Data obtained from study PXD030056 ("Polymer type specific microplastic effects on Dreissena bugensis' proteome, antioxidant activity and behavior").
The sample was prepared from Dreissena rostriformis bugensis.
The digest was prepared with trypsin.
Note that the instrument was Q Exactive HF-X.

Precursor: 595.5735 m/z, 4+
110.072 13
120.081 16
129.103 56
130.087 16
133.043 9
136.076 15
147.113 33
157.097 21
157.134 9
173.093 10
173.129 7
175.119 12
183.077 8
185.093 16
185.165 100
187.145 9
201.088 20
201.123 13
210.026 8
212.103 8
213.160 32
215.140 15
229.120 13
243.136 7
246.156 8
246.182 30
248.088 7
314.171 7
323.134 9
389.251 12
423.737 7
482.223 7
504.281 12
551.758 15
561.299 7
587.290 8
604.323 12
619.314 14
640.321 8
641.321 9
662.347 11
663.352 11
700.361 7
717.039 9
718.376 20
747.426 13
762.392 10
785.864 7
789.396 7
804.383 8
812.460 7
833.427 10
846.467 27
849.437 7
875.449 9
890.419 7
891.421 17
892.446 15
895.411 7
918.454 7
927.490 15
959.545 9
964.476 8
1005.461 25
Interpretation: LVEALC(+57.02)AEHGINLIKVDDNKK, firm
Modified residues: carbamidomethylation on C6 | Molecular formula: C103H175N29O33S | Calculated mass: 2378.2628 Da | Mass error: +0.9 ppm | Matched intensity: 44% | Cleavages seen: 10 of 20 | Precursor neutral mass: 2378.265 Da | Residues the ladder does not order: L1-V2, E3-L5, C6-E8, H9-L13, N19-K20
Interpreted peaks:
- immonium H, 110.072
- y1-H2O, 129.103
- y1-NH3, 130.087
- immonium C(cam), 133.043
- y1, 147.113
- a2, 185.165
- b2, 213.160
- internal-EAL, 314.171
- y3, 389.251
- y7++, 423.737
- y4, 504.281
- y5, 619.314
- y6-H2O, 700.361
- y6, 718.376
- y13++, 747.426
- y7, 846.467
- y16++, 927.490
- y8, 959.545